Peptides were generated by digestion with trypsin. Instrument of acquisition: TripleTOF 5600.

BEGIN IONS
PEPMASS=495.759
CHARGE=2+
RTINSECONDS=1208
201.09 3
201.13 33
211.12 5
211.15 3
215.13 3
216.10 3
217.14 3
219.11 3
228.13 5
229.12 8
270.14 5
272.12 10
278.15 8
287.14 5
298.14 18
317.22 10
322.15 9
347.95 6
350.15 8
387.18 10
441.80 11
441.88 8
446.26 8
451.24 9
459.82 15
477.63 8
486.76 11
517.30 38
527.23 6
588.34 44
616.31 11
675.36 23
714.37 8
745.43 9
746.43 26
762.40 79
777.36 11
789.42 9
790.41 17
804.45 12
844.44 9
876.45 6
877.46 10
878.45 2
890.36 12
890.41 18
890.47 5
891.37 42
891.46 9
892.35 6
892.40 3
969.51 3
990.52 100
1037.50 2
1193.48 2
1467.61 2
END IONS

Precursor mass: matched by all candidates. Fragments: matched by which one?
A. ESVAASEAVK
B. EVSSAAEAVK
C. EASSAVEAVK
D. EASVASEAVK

EVSSAAEAVK, option B.

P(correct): 99%
Matched peaks:
  762.40 y8
  588.34 y6
  517.30 y5
  201.13 a2
  675.36 y7
  298.14 b3-H2O
  486.76 prec-H2O++
  272.12 int AAE
  317.22 y3
  844.44 y9-NH3
  229.12 b2
  446.26 y4